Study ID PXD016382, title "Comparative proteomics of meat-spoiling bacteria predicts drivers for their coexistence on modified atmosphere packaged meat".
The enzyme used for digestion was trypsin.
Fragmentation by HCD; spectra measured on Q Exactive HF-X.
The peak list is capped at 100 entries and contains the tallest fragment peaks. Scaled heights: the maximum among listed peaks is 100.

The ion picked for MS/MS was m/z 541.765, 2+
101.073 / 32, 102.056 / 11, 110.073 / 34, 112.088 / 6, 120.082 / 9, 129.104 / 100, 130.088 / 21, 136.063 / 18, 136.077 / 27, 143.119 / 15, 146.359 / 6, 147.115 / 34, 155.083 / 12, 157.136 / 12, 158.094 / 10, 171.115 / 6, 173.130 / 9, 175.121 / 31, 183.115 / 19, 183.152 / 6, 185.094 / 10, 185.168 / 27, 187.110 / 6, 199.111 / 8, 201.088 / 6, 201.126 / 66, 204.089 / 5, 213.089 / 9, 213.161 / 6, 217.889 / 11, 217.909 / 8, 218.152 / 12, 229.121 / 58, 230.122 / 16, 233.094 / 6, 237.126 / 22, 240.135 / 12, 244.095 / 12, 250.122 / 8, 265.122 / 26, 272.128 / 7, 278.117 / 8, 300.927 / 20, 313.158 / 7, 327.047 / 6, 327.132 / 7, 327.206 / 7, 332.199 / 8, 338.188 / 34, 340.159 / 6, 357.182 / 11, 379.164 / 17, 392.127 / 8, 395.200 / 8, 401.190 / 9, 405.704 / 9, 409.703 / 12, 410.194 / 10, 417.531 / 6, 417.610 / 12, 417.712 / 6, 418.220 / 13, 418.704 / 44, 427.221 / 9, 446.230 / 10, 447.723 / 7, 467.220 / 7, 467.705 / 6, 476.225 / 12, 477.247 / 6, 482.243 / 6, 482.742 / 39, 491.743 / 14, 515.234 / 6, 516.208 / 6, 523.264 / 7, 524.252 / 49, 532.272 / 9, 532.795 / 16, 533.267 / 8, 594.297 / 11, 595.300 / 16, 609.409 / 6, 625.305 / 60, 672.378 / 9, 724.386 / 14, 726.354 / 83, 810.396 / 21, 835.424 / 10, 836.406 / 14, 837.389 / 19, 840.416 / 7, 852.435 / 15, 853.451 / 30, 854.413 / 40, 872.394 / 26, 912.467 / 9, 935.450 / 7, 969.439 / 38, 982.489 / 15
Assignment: LDQTTGEYR, firm, 99%
Modified residues: none
Elemental formula: C45H71N13O18
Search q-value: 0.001
Termini: one end was not made by the enzyme
Residues the ladder does not order: G6-E7
Ion assignments: 101.073 imm. Q, 102.056 imm. E, 112.088 imm. R-NH3, 136.077 imm. Y, 158.094 y1-NH3, 175.121 y1, 201.126 a2, 229.121 b2, 313.158 y5^2, 338.188 y2, 340.159 b3-NH3, 357.182 b3, 418.704 y7-H2O^2, 476.225 y8-H2O^2, 524.252 y4, 625.305 y5, 726.354 y6, 836.406 y7-H2O, 837.389 y7-NH3, 854.413 y7, 969.439 y8